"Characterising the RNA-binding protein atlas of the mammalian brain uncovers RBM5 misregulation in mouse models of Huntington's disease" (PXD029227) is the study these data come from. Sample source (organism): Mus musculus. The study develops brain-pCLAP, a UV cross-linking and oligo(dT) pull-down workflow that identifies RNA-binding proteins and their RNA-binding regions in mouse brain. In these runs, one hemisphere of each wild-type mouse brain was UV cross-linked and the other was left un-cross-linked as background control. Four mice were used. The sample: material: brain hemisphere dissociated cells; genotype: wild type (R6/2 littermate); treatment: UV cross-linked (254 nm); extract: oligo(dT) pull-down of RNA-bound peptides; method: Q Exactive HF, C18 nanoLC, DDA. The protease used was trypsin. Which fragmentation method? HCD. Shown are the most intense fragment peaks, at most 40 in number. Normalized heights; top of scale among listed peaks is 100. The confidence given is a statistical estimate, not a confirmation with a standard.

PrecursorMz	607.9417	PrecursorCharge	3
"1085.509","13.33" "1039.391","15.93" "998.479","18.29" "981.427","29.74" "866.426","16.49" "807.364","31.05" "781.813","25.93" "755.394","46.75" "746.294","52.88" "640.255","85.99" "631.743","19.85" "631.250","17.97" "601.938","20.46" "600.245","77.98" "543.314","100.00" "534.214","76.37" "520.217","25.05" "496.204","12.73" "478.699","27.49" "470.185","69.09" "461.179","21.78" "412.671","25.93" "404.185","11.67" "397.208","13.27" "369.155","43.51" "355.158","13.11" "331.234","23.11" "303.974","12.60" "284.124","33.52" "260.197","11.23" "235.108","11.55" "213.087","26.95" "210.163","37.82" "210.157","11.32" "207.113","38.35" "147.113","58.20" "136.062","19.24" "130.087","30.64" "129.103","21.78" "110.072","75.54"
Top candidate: M(ox)NGALD(-h2o)HSDQPDPDAIK
Chance of being right: 0.80
Lower-ranked matches: n/a
Observed mass: 1820.803 Da
What each peak is: 110.072: H immonium, 129.103: y1-H2O, 130.087: y1-NH3, 147.113: y1, 213.087: int. PD, 260.197: y2, 284.124: int. PDA, 331.234: y3, 369.155: b7 2+, 397.208: int. PDAI, 412.671: b8 2+, 461.179: b9-H2O 2+, 470.185: b9 2+, 496.204: int. PDPDA, 534.214: b10 2+, 543.314: y5, 600.245: b6, 601.938: precursor-H2O 3+, 631.250: b12-H2O 2+, 631.743: b12-NH3 2+, 640.255: b12 2+, 746.294: b14 2+, 755.394: y7, 781.813: b15 2+, 866.426: y8-NH3, 998.479: y9, 1085.509: y10